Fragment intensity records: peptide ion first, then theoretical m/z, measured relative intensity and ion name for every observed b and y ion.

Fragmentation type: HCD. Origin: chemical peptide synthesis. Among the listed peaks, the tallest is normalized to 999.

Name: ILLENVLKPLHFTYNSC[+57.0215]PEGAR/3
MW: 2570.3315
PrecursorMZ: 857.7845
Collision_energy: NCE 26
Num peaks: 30
175.119 80 y1
227.175 999 b2
303.178 80 y3
340.259 230 b3
469.302 150 b4
529.273 230 y5
583.345 80 b5
635.898 190 b11++
682.413 370 b6
689.304 170 y6
709.432 170 b12++
719.812 190 y12++
759.956 140 b13++
776.336 360 y7
795.497 80 b7
824.880 769 y14++
888.928 500 y15++
890.378 340 y8
898.509 120 b15++
945.470 869 y16++
995.004 300 y17++
1022.040 110 b17++
1052.026 549 y18++
1053.442 360 y9
1116.547 679 y19++
1154.490 470 y10
1173.089 659 y20++
1301.558 300 y11
1438.617 70 y12
1648.754 160 y14

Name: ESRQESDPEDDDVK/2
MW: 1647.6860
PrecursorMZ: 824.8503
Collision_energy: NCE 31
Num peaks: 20
147.113 220 y1
246.181 350 y2
361.208 80 y3
373.183 40 b3
476.235 130 y4
591.262 60 y5
630.284 70 b5
702.263 100 b12++
717.316 50 b6
751.797 30 b13++
760.329 170 y13++
817.357 649 y7
832.343 999 b7
932.384 20 y8
1019.416 30 y9
1058.438 60 b9
1173.465 120 b10
1288.492 80 b11
1403.519 360 b12
1502.588 100 b13

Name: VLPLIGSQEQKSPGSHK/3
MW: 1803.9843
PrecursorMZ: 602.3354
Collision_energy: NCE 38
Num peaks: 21
147.113 180 y1
213.160 300 b2
284.172 260 y2
310.213 20 b3
371.204 80 y3
428.225 110 y4
525.278 999 y5
563.286 30 y10++
606.802 170 y11++
612.310 739 y6
635.313 659 y12++
691.855 889 y13++
740.405 330 y7
748.397 310 y14++
796.923 190 y15++
868.464 120 y8
997.506 210 y9
1125.565 30 y10
1212.597 90 y11
1269.618 240 y12
1382.702 80 y13

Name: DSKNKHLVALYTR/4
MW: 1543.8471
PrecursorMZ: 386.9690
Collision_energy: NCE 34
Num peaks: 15
175.119 420 y1
203.066 40 b2
220.119 80 y3++
276.167 869 y2
355.683 40 b6++
412.225 150 b7++
439.230 999 y3
445.204 20 b4
461.759 100 b8++
497.277 220 b9++
552.314 70 y4
553.819 30 b10++
573.299 20 b5
623.351 30 y5
823.442 20 b7

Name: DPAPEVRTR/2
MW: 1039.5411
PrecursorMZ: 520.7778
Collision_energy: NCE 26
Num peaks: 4
379.219 30 y6++
414.738 20 y7++
463.264 999 y8++
757.432 20 y6

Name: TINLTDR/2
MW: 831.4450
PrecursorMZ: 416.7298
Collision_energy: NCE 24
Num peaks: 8
175.119 40 y1
215.139 180 b2
329.182 50 b3
366.206 10 y6++
391.194 90 y3
504.278 100 y4
618.321 999 y5
731.405 20 y6

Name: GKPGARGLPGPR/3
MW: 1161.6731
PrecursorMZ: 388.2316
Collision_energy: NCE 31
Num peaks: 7
175.119 20 y1
186.124 60 b2
213.627 10 y4++
426.246 40 y4
440.759 90 y9++
489.286 999 y10++
596.352 20 y6